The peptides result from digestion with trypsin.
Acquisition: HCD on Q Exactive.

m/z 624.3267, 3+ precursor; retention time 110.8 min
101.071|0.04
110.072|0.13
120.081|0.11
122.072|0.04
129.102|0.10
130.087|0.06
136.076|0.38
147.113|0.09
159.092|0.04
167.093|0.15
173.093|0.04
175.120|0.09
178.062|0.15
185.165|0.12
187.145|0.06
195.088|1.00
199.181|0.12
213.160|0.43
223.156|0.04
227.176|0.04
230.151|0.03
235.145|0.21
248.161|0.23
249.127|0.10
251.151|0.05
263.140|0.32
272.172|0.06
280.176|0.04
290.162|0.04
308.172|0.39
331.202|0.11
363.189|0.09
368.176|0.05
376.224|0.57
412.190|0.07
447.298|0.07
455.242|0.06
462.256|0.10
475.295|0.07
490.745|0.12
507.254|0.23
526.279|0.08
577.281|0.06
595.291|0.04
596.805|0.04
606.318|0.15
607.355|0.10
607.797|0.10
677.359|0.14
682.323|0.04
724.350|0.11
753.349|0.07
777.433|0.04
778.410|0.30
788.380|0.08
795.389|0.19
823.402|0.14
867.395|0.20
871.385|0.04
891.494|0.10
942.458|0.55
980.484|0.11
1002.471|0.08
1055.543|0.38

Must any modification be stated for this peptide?
No, none.

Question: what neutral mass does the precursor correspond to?
Neutral mass = 3 × (m/z − 1.00728) = 1869.958 Da.

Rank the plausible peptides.
HLTDQSANLLTAVGSSTR
P(correct): 0.99

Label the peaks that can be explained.
mz,ion
778.410,y8
507.254,y5
867.395,b8
606.318,y6
677.359,y7
110.072,imm(H)
490.745,b9^2
980.484,b9
891.494,y9
175.120,y1
753.349,b7
577.281,b5-H2O
251.151,b2
368.176,b7-H2O^2
223.156,a2
101.071,imm(Q)
682.323,b6
595.291,b5

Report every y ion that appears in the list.
y1, y5, y6, y7, y8 and y9.

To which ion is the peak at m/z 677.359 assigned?
The peak at m/z 677.359 is the ion y7, which here means the last 7 residues (AVGSSTR), charge 1+.

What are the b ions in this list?
b2, b5, b6, b7, b8 and b9.

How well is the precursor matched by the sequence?
Calculated m/z: 624.3254; error: +2.0 ppm.